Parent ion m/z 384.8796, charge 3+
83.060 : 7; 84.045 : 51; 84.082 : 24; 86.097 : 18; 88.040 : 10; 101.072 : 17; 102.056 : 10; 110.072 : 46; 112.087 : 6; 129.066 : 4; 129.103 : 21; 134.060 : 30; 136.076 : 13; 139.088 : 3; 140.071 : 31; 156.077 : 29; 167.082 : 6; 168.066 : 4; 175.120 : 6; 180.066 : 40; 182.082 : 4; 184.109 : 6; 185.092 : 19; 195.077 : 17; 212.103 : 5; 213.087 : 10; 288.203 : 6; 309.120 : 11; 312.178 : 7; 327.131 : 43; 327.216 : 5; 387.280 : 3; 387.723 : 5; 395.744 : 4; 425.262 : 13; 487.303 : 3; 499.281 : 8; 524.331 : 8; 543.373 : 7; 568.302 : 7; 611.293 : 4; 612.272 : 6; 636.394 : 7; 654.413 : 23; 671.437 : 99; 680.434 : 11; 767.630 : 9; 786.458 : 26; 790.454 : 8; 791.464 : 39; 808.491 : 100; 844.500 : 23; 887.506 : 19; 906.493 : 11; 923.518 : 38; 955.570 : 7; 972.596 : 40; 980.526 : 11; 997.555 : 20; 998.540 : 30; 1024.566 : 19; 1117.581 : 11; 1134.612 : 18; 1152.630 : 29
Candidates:
  QTDQRVLRH (prob. 99%)
PTMs: none; Monoisotopic mass: 1151.6160 Da; Mass error: +0.9 ppm; Share of listed intensity explained: 47%; Bond coverage: 8 of 8; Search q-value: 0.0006; Protein's organism: Homo sapiens; Observed mass: 1151.617 Da; Order not fixed by the main ion series: none
Ions assigned: 156.077: y1 +H; 312.178: y2 +R; 425.262: y3 +L; 524.331: y4 +V; 680.434: y5 +R; 808.491: y6 +Q; 923.518: y7 +D; 1024.566: y8 +T; 997.555: b8; 499.281: b8^2; 791.464: y6-NH3; 906.493: y7-NH3; 212.103: b2-H2O; 213.087: b2-NH3; 327.131: b3-H2O; 611.293: b5-H2O; 612.272: b5-NH3; 980.526: b8-NH3; 101.072: a1; 1152.630: p; 84.045: Q-NH3 immonium; 86.097: L/I immonium; 88.040: D immonium; 110.072: H immonium; 112.087: R-NH3 immonium

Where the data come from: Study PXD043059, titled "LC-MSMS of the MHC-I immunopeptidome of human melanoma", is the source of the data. The sample material stems from Homo sapiens. Sample details: extract: MHC class I immunoprecipitated peptides. Enzyme field: none; sample not digested. The instrument used was orbitrap.